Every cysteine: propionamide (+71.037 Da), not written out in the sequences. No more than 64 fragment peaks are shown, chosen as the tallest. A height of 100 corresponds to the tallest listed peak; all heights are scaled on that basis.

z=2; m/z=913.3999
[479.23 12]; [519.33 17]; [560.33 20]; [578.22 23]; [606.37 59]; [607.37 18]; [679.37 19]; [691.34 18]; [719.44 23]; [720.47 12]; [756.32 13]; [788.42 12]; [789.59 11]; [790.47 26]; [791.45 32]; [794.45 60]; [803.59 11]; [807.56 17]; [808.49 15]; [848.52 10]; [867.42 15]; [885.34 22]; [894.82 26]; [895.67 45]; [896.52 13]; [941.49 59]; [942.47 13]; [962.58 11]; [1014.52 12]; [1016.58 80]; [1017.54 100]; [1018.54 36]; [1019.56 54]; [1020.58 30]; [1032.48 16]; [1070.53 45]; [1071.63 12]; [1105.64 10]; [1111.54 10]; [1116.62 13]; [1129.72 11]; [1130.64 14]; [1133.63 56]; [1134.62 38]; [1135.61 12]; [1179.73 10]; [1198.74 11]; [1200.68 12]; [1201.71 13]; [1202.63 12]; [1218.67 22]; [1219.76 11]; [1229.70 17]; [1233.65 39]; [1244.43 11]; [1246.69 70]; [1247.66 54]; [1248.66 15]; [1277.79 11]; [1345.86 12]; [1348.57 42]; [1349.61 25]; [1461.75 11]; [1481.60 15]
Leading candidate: GYGSLDYEFDGYNPTK (confidence 0.99)
Calculated mass: 1824.7843 Da
Intensity explained: 25%
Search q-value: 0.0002
Order not shown by the fragments: G1-Y2, G3-S4, G11-N13, P14-K16
Peak labels:
y6	679.37
y7	794.45
y8	941.49
y9	1070.53
y10	1233.65
y11	1348.57
y12	1461.75
y14 2+	803.59
b7	756.32
b8	885.34
b9	1032.48
b13	1481.60
b8-H2O	867.42
b9-H2O	1014.52
y8 M+1	942.47
y9 M+1	1071.63

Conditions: The sample: run type: fraction series; organism: Methanosaeta and Candidatus Velamenicoccus archaeovorus (enrichment culture); material: cells; medium: methanogenic medium with limonene as carbon source; extract: 10 000 S pellet (10kS cells); fraction: gel slice 04. Protease used: trypsin. Measured on LTQ Orbitrap Velos (CID). MS2 resolution: low (0.5 m/z tolerance).